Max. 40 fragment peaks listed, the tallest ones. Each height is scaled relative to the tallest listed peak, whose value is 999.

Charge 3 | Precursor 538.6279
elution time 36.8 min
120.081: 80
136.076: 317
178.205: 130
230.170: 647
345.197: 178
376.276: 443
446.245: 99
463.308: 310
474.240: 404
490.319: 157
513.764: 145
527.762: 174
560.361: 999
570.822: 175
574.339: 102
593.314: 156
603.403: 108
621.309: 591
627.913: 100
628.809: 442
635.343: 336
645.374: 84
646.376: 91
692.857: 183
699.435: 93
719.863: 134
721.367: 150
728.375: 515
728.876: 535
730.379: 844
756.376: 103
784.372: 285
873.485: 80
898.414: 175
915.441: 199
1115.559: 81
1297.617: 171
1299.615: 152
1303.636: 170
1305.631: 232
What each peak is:
- 120.08: imm. F
- 136.08: imm. Y
- 230.17: tag ion
- 345.20: b_1
- 376.28: y_1
- 446.25: a_2
- 463.31: y_2
- 474.24: b_2
- 527.76: b_6²⁺
- 560.36: y_3
- 570.82: y_7²⁺
- 593.31: a_3
- 621.31: b_3
- 635.34: y_8²⁺
- 699.44: y_4-NH3
- 756.38: a_4
- 784.37: b_4
- 898.41: b_5
Likeliest peptide: [TMT6plex]-DEFYNRPSK[TMT6plex], very strong, 99%
Molecular formula: C67[13C]8H114N16[15N]2O21 | Explained intensity: 54% | Protein match: Transport and Golgi organization 2 homolog (Tango2, P54797) | Organism: Mus musculus | Neutral mass: 1612.862 Da | Order taken from the database: none

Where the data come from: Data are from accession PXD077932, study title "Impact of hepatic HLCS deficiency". Taxon: Mus musculus. Conditions of this sample: run type: fraction series; material: liver; genotype: Hlcs floxed; time: 24 h fasted; tmt mix: eGFP-injected control and iCre-injected Hlcs liver knockout; fraction: 13. Digested with trypsin. Acquired on Orbitrap Fusion Lumos with HCD.